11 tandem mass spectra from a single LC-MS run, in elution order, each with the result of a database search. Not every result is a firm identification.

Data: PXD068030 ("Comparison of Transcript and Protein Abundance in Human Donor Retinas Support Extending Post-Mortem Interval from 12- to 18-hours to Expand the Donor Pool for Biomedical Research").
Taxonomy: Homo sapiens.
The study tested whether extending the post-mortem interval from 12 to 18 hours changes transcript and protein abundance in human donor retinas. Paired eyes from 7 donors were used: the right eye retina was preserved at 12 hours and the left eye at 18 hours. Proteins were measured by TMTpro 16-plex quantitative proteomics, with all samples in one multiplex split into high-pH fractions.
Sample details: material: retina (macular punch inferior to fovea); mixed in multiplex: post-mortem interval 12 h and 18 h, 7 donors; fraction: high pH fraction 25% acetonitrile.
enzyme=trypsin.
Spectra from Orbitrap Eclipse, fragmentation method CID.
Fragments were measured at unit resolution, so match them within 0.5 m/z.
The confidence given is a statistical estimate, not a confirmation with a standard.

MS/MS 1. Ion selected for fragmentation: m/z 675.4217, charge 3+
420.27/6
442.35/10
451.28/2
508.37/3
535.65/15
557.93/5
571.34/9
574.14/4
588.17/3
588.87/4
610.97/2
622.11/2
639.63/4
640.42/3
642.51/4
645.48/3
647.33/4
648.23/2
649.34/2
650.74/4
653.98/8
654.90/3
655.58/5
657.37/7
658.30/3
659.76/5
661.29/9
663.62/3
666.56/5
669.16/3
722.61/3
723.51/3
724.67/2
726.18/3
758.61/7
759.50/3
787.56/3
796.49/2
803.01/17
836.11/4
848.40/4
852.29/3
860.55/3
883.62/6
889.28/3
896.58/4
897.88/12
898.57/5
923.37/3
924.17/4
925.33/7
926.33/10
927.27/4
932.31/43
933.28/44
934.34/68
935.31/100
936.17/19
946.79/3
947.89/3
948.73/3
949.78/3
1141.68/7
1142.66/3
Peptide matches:
1) [TMTpro]-DK[TMTpro]SSDK[TMTpro]K[TMTpro] (85%)
PTMs: a TMTpro tag on the N-terminus, a TMTpro tag on K2, a TMTpro tag on K6 and a TMTpro tag on K7
Molecular formula: C64[13C]28H158N14[15N]8O26
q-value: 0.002
Organism: Homo sapiens
Fragment ions:
420.27,b1
442.35,y2^2
451.28,y1
535.65,y6^3
571.34,b5^2
803.01,y6^2
883.62,y2
1141.68,b5
1142.66,b5 iso1

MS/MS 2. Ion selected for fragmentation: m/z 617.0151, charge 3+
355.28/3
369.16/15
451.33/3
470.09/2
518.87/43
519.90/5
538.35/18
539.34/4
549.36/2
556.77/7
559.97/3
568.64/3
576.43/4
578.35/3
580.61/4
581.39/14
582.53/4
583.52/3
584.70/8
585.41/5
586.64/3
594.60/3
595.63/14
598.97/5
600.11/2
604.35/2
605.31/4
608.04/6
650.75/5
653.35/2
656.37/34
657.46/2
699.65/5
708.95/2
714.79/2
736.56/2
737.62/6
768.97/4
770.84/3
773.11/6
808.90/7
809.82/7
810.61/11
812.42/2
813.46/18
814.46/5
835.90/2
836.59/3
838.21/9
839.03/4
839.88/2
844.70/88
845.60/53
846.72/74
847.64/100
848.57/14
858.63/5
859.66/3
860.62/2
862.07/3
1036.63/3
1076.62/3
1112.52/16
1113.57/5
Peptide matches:
1) [TMTpro]-K[TMTpro]PSDC[Carbamidomethyl]DSK[TMTpro] (99%)
PTMs: a TMTpro tag on the N-terminus, a TMTpro tag on K1, carbamidomethylation on C5 and a TMTpro tag on K8
Molecular formula: C60[13C]21H136N14[15N]6O25S
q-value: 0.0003
Organism: Homo sapiens
Fragment ions:
369.16,b1^2
451.33,y1
518.87,b4^2
538.35,y2
539.34,y2 iso1
556.77,y7^2
598.97,b5^2
653.35,y3
656.37,b6^2
737.62,b1
813.46,y4
814.46,y4 iso1
1036.63,b4
1112.52,y7
1113.57,y7 iso1

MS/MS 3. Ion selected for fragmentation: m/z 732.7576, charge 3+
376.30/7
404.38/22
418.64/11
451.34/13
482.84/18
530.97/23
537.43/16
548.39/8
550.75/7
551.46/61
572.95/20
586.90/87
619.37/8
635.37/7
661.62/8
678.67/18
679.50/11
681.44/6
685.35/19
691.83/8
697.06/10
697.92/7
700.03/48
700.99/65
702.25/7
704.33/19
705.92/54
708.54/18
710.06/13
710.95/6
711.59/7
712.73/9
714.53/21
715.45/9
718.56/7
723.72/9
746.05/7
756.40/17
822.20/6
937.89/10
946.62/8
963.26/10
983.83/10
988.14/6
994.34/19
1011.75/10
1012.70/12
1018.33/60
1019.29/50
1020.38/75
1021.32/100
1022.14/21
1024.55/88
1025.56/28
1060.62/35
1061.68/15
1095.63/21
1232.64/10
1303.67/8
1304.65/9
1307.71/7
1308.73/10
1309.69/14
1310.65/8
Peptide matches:
1) [TMTpro]-K[TMTpro]VQHAPLEMGPQPR (99%)
PTMs: a TMTpro tag on the N-terminus and a TMTpro tag on K1
Molecular formula: C85[13C]14H164N24[15N]4O25S
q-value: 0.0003
Organism: Homo sapiens
Fragment ions:
482.84,b3^2
551.46,b4^2
586.90,b5^2
635.37,b6^2
685.35,y6
691.83,b7^2
756.40,b8^2
822.20,b9^2
946.62,b3-18
963.26,b12^2
1011.75,b13^2
1024.55,y9
1025.56,y9 iso1
1095.63,y10
1232.64,y11

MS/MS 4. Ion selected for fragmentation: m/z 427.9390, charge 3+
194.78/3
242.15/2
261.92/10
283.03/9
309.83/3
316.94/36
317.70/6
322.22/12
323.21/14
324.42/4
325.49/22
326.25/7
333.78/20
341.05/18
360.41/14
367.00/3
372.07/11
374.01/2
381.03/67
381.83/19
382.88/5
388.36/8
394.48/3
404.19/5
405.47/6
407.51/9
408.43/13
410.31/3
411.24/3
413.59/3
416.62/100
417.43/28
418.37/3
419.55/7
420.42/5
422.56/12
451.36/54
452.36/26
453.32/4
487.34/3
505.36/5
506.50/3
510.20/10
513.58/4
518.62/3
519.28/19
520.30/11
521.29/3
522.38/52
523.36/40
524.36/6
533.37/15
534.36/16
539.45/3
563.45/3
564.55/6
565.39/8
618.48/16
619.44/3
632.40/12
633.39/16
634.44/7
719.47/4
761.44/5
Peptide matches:
1) [TMTpro]-DVLGAAK[TMTpro] (95%)
PTMs: a TMTpro tag on the N-terminus and a TMTpro tag on K7
Molecular formula: C45[13C]14H102N10[15N]4O16
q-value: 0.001
Organism: Homo sapiens
Fragment ions:
261.92,y2^2
316.94,b3^2 or y4-18^2
381.03,b5^2
407.51,b6-18^2
416.62,b6^2
451.36,y1
519.28,b2
522.38,y2
632.40,b3

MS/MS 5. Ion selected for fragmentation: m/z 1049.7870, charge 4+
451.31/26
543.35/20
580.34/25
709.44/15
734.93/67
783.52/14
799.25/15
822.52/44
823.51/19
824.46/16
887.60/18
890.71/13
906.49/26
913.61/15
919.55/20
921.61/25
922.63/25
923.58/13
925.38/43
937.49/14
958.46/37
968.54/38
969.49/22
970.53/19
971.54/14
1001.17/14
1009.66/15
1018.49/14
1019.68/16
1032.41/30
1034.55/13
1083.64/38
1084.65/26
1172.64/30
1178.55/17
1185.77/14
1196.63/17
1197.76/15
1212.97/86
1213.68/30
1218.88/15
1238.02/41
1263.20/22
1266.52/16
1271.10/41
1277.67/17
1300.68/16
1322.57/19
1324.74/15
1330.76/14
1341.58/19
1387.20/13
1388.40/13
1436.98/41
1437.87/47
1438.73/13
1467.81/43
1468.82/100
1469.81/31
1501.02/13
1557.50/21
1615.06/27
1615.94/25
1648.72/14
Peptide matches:
1) [TMTpro]-DLQLC[Carbamidomethyl]SETASGVDVGGQHEWGELVQLDPQTVGVIVR (90%)
PTMs: a TMTpro tag on the N-terminus and carbamidomethylation on C5
Molecular formula: C175[13C]7H292N48[15N]2O61S
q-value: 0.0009
Organism: Homo sapiens
Fragment ions:
543.35,y5
906.49,a5
968.54,y9
969.49,y9 iso1
1019.68,y18^2
1083.64,y10
1084.65,y10 iso1
1196.63,y11
1197.76,y11 iso1
1238.02,b20^2
1266.52,b21^2
1322.57,b9
1324.74,y12
1330.76,b22^2
1387.20,b23^2
1436.98,b24^2
1437.87,y27^2
1501.02,b25^2
1557.50,b26^2
1615.06,b27^2

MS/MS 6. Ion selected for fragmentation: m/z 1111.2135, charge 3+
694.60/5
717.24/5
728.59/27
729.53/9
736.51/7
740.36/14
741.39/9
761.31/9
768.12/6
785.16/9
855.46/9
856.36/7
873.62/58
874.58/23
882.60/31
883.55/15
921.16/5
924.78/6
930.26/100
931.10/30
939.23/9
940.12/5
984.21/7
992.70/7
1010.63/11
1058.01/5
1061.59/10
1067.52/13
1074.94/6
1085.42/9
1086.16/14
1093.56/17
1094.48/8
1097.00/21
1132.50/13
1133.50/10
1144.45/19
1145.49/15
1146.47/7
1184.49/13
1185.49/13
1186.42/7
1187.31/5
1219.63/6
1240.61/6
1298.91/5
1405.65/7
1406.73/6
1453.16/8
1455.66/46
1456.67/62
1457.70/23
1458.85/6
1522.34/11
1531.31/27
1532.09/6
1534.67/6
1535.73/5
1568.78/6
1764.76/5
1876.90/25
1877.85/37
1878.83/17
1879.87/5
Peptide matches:
1) [TMTpro]-VEEVNWASWEQTLPTLC[Carbamidomethyl]EDPSGAGVPR (90%)
PTMs: a TMTpro tag on the N-terminus and carbamidomethylation on C17
Molecular formula: C140[13C]7H224N36[15N]2O48S
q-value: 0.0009
Organism: Homo sapiens
Fragment ions:
728.59,y14^2
740.36,y8
741.39,y8 iso1
761.31,b4
785.16,y15^2
855.46,y9
856.36,y9 iso1
882.60,b12^2
930.26,b13-18^2
939.23,b13^2
1061.59,b6
1132.50,b7
1133.50,b7 iso1
1144.45,y11
1145.49,y11 iso1
1219.63,b8
1240.61,y12-17
1405.65,b9
1406.73,b9 iso1
1453.16,b23^2
1455.66,y14
1534.67,b10
1535.73,b10 iso1
1568.78,y15
1876.90,b13

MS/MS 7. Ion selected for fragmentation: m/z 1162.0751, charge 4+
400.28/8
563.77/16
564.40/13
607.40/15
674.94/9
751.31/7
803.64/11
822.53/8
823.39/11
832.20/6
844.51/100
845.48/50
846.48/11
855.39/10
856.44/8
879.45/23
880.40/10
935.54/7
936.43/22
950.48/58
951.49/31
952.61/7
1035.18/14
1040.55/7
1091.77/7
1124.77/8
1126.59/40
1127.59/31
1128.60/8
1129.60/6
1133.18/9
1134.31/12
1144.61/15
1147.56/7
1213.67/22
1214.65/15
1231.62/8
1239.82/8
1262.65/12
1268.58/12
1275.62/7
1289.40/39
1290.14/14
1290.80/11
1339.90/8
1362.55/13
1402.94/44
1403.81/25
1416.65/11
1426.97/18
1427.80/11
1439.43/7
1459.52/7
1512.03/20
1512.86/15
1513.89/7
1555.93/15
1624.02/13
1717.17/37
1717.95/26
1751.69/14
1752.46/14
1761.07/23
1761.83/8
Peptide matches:
1) [TMTpro]-TGTWEAPVDSSTSGLEQDVAQLNIAEQNWSPGQPSFLQPR (90%)
PTMs: a TMTpro tag on the N-terminus
Molecular formula: C197[13C]7H311N53[15N]2O69
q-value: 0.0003
Organism: Homo sapiens
Fragment ions:
400.28,y3
563.77,y10^2
564.40,b3
607.40,y11^2
674.94,b10^2
844.51,y7
845.48,y7 iso1
879.45,b5
880.40,b5 iso1
950.48,b6
951.49,b6 iso1
1035.18,y18^2
1091.77,y19^2
1126.59,y10
1127.59,y10 iso1
1133.18,b19^2
1213.67,y11
1214.65,y11 iso1
1231.62,y22-18^2
1289.40,b22^2
1362.55,y24^2
1402.94,b24^2
1426.97,y25^2
1512.03,y27^2
1624.02,b28^2
1717.17,b29^2

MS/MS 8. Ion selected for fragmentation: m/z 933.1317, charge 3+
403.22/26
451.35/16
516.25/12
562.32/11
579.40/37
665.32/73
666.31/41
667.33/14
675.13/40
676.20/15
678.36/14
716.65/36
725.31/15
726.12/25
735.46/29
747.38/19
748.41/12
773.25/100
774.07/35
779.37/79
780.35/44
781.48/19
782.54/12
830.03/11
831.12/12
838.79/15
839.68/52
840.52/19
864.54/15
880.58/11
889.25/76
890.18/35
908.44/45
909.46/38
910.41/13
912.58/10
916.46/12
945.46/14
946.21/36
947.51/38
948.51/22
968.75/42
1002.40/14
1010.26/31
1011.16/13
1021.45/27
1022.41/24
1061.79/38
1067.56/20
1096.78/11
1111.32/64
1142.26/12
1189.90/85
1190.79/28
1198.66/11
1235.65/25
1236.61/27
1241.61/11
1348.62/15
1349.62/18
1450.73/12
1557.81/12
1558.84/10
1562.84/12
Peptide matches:
1) [TMTpro]-ENQASIC[Carbamidomethyl]QLTLDVLENPDFMR (99%)
PTMs: a TMTpro tag on the N-terminus and carbamidomethylation on C7
Molecular formula: C113[13C]7H194N30[15N]2O40S2
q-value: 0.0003
Organism: Homo sapiens
Fragment ions:
665.32,y5
666.31,y5 iso1
675.13,y11^2
716.65,b10-18^2 or y12-18^2
725.31,y12^2 or b10^2
747.38,b4
748.41,b4 iso1
779.37,y6
780.35,y6 iso1
839.68,b12^2
889.25,b13^2
908.44,y7
945.46,b14^2
947.51,b6
948.51,b6 iso1
1010.26,b15^2
1021.45,y8
1061.79,y18^2
1235.65,b8 or y10
1348.62,y11 or b9
1562.84,y13 or b11

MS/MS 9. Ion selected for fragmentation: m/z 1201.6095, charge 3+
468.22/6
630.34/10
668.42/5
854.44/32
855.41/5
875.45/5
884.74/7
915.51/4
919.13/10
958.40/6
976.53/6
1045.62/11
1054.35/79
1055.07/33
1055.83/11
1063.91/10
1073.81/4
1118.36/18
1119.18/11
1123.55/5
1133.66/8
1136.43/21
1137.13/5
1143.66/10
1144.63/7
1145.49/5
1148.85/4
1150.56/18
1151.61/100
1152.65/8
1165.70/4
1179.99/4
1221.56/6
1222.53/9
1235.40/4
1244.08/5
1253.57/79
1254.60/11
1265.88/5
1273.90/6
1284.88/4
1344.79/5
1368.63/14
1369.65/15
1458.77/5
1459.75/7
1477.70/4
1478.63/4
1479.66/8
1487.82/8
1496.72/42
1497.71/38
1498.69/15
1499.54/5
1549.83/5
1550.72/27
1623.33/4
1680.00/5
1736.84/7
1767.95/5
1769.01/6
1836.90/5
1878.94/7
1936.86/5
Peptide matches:
1) [TMTpro]-NEENEDSVFQPNQPLVDSIDLDAVSALLAR (90%)
PTMs: a TMTpro tag on the N-terminus
Molecular formula: C149[13C]7H249N39[15N]2O56
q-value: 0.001
Organism: Homo sapiens
Fragment ions:
630.34,y6
854.44,b12^2
875.45,y17-18^2
884.74,y17^2
915.51,y9
1054.35,y20^2
1063.91,b16-18^2
1118.36,y21^2
1143.66,y11
1144.63,y11 iso1
1221.56,b8
1284.88,y24^2
1344.79,b21^2
1368.63,b9
1369.65,b9 iso1
1458.77,y14
1479.66,b10-17
1496.72,b10
1497.71,b10 iso1
1767.95,y17

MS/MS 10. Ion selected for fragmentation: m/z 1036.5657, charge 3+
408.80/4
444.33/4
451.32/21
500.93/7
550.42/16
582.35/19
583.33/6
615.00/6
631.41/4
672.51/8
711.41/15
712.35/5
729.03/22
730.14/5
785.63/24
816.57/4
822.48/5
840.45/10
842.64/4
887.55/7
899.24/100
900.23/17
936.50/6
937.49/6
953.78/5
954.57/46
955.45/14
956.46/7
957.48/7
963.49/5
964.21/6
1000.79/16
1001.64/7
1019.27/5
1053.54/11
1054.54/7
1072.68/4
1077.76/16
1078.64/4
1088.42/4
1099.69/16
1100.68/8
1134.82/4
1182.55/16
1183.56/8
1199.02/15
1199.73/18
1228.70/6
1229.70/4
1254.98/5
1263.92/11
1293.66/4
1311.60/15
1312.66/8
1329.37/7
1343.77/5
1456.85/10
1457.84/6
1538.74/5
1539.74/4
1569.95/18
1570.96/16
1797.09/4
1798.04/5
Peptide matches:
1) [TMTpro]-VNINAALVEDIINLEEVNEEMK[TMTpro] (99%)
PTMs: a TMTpro tag on the N-terminus and a TMTpro tag on K22
Molecular formula: C123[13C]14H229N29[15N]4O45S
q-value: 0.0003
Organism: Homo sapiens
Fragment ions:
451.32,y1
550.42,b8^2
582.35,y2
583.33,y2 iso1
631.41,b3
672.51,b10^2
711.41,y3
712.35,y3 iso1
729.03,b11^2
785.63,b12^2
816.57,b5
822.48,y4-18
840.45,y4
842.64,b13^2
887.55,b6
899.24,b14^2
936.50,y5-18
954.57,y5
955.45,y5 iso1
963.49,b15^2
1000.79,b7
1001.64,b7 iso1
1019.27,b16-18^2
1053.54,y6
1077.76,b17^2
1099.69,b8
1100.68,b8 iso1
1134.82,b18^2
1182.55,y7
1183.56,y7 iso1
1199.02,b19^2
1228.70,b9
1229.70,b9 iso1
1263.92,b20^2
1293.66,y8-18
1311.60,y8
1312.66,y8 iso1
1329.37,b21^2
1343.77,b10
1456.85,b11
1457.84,b11 iso1
1538.74,y10
1539.74,y10 iso1
1569.95,b12
1570.96,b12 iso1
1797.09,b14
1798.04,b14 iso1

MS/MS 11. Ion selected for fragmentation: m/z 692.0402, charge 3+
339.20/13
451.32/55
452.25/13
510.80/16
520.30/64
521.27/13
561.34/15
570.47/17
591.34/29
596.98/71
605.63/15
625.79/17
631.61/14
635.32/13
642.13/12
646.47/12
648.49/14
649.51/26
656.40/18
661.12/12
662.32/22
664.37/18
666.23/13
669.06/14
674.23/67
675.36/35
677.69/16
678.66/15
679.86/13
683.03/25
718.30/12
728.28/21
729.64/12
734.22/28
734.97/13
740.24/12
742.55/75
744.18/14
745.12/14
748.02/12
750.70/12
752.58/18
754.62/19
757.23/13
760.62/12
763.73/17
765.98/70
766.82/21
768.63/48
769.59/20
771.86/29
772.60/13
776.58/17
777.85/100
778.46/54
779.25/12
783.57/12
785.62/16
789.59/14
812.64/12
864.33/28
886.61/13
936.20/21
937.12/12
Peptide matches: unassigned